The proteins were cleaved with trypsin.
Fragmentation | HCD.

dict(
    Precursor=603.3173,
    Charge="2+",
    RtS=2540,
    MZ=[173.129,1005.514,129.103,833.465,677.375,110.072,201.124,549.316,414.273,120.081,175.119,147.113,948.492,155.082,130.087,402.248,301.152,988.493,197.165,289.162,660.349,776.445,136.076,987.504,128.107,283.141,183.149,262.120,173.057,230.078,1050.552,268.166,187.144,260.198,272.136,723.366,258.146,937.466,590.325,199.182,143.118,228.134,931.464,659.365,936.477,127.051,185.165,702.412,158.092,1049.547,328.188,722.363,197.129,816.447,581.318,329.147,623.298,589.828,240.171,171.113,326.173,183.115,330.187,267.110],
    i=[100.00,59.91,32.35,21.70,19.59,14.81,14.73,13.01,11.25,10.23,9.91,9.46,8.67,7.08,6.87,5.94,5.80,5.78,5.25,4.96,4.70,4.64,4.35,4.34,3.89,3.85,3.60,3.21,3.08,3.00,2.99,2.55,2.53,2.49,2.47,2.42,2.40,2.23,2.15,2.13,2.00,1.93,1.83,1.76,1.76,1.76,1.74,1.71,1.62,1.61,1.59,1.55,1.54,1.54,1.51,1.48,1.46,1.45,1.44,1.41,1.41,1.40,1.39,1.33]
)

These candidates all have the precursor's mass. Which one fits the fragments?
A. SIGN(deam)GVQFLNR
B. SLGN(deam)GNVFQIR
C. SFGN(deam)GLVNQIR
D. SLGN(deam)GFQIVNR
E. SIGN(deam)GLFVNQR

SIGN(deam)GVQFLNR, labeled A. Matched fragment ions of the b and y series: 11 for A, 7 for B, 1 for C, 8 for D and 7 for E.

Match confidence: confident
Labelled peaks: 175.119 y1, 289.162 y2, 402.248 y3, 549.316 y4, 677.375 y5, 776.445 y6, 833.465 y7, 948.492 y8, 1005.514 y9, 201.124 b2, 258.146 b3, 158.092 y1-NH3, 272.136 y2-NH3, 660.349 y5-NH3, 931.464 y8-NH3, 988.493 y9-NH3, 183.115 b2-H2O, 173.129 a2, 143.118 int. IG-CO, 171.113 int. IG, 173.057 int. GN(deam), 228.134 int. VQ, 230.078 int. GN(deam)G, 329.147 int. GN(deam)GV, 120.081 imm. F